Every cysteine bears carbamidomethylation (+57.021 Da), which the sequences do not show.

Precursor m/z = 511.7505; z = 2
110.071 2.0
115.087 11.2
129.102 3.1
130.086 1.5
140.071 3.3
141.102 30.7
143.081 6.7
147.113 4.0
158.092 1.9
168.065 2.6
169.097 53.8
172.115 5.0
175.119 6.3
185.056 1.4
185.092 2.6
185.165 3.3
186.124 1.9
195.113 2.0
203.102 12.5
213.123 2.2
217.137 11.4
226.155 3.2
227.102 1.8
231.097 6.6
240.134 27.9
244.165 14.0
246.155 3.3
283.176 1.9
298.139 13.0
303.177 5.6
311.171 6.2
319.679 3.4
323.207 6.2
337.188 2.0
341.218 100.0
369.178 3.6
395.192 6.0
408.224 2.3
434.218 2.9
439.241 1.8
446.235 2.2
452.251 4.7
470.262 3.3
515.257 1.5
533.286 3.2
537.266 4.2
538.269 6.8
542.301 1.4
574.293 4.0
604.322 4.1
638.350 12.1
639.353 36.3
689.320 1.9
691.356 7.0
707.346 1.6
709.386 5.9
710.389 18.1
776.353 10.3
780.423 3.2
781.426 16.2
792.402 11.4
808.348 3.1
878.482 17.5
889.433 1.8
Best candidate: TETSAVQMR [highly likely, 90%]
Mods: none; Precursor mass error: +0.2 ppm; Matched intensity: 10%; Bond coverage: 6 of 8; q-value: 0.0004; Protein: Extended synaptotagmin-1 isoform X1 (LOC118262409, A0A9R0EFH1); Protein positions: 484-492; Protein's organism: Spodoptera frugiperda; Measured neutral mass: 1021.486 Da
Ions assigned: {"158.092": "y1-17", "175.119": "y1", "203.102": "a2", "231.097": "b2", "434.218": "y3", "533.286": "y4", "604.322": "y5", "691.356": "y6", "792.402": "y7"}

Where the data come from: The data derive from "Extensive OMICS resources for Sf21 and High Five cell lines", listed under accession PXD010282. The study covers Spodoptera frugiperda and Trichoplusia ni. Experimental condition: strain: Sf21; material: cells; extract: tryptic peptides, high pH reversed-phase prefractionated; method: MaxQuant Andromeda peak list, HCD FTMS. Proteins were digested with trypsin. Fragments with a clear isotope pattern were recalculated as singly charged ions.